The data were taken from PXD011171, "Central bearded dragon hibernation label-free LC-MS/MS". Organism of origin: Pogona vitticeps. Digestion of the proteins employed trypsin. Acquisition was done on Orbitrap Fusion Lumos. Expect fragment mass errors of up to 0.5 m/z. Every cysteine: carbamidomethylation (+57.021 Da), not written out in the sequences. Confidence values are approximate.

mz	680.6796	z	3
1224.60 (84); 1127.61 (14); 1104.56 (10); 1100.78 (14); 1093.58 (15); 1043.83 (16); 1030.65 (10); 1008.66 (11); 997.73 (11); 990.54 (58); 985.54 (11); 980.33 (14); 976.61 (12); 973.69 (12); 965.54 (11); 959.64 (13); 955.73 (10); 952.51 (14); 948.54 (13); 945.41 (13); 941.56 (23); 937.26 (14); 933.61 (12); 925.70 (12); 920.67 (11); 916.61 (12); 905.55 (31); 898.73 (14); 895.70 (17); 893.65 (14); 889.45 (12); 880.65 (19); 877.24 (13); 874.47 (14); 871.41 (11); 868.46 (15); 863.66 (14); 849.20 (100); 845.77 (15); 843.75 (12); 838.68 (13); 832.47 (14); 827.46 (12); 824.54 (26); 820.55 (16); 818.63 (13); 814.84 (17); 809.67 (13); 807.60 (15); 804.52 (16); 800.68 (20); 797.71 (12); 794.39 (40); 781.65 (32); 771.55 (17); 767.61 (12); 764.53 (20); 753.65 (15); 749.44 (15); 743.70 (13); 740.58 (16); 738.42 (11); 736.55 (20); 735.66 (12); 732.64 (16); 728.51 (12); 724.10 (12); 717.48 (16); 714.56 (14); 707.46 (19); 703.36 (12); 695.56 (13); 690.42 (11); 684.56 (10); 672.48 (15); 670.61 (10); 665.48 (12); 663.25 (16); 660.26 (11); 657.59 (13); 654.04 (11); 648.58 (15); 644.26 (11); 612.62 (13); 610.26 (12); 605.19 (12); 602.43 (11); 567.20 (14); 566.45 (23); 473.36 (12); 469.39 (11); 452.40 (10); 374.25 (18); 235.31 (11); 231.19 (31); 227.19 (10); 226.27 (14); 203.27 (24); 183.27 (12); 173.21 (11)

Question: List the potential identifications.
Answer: MVIPEFVPHPVPEYTER
P(correct): 0.99

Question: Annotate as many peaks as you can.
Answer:
| m/z | ion |
|---|---|
| 231.19 | b2 |
| 672.48 | b12^2 |
| 717.48 | b6 |
| 794.39 | y6 |
| 800.68 | y13^2 |
| 818.63 | b14^2 |
| 849.20 | y14^2 |
| 905.55 | y15^2 |
| 933.61 | b16^2 |
| 990.54 | y8 |
| 1127.61 | y9 |
| 1224.60 | y10 |

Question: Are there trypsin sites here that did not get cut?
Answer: No, none.